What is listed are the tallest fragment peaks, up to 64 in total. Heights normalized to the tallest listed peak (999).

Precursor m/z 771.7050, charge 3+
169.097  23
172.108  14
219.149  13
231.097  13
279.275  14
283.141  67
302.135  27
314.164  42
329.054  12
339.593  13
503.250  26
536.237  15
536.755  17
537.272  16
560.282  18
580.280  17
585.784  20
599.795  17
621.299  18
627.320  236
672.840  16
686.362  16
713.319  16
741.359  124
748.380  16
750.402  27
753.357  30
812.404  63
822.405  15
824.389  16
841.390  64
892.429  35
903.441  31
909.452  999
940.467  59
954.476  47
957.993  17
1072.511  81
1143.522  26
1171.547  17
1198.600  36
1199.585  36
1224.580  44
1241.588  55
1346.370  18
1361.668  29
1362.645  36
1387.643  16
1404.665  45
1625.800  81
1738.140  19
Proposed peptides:
- FVDNHGK(+43.01)VTEAYPANPNGSPR	medium, 80%
- (+43.01)-FVDNHGKVTEAYPANPNGSPR	very low, 5%
- something else	very low, 15%
The site of the modification is ambiguous.
Source protein: Phosphoribosylformylglycinamidine synthase (purL, Q9HXN2); Residues: 1225-1245; Precursor neutral mass: 2312.093 Da
Peak annotations (top candidate):
169.097	PA internal
219.149	a(2)
231.097	TE internal
283.141	PAN internal
302.135	TEA internal
314.164	y(6)^2
536.755	y(10)^2
585.784	b(10)^2
621.299	b(11)^2
627.320	y(6)
741.359	y(7)
812.404	y(8)
822.405	y(15)^2
841.390	b(7)
892.429	b(16)^2
909.452	y(9)
940.467	b(8)
1072.511	y(10)
1224.580	b(11)-NH3
1241.588	b(11)
1387.643	b(12)-NH3
1404.665	b(12)
1625.800	y(15)-H2O

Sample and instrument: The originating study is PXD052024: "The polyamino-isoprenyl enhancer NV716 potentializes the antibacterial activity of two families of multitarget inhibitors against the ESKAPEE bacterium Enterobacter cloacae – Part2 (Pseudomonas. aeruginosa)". The sample analysed here came from Pseudomonas aeruginosa BWHPSA046. Sample conditions: strain: PAO1; material: total cell lysate; extract: streptavidin enrichment of desthiobiotin-clicked proteins. Digested with trypsin. Which instrument? Q Exactive Plus. Fragment peaks have been charge-reduced to 1+ wherever their charge could be determined.